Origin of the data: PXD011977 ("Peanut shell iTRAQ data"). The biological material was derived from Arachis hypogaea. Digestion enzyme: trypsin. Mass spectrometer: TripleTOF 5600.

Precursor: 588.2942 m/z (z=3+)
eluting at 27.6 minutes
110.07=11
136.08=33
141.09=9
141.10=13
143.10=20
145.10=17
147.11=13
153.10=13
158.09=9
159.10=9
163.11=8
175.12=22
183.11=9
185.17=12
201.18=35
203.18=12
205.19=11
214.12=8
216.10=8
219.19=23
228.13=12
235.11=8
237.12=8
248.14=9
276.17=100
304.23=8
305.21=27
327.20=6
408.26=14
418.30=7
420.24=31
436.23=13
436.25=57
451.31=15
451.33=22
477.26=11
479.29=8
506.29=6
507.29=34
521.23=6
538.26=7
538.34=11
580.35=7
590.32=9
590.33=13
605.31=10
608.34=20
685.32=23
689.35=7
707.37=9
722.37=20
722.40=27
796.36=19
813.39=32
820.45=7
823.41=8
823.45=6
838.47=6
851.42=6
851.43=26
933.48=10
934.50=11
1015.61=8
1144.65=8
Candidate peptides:
* [+304.2054]-MATNEVQFFDTR, 99%
Mods: an iTRAQ 8-plex tag on the N-terminus; Chemical formula: C70[13C]7H119N20[15N]O24S; Monoisotopic mass: 1761.8663 Da; Precursor error: -3.1 ppm; Intensity explained: 47%; Backbone bonds with an ion: 10 of 11; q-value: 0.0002; Observed mass: 1761.861 Da
Matched peaks:
276.17: y2
436.25: b1
507.29: b2
813.39: y6
305.21: intact tag
851.43: b5
685.32: y5
175.12: y1
608.34: b3
722.37: b4
796.36: y6-NH3
408.26: a1
590.33: b3-H2O
228.13: int(VQ)
933.48: b6-NH3
158.09: y1-NH3
479.29: a2
216.10: int(TN)
580.35: a3
538.26: y4
521.23: y4-NH3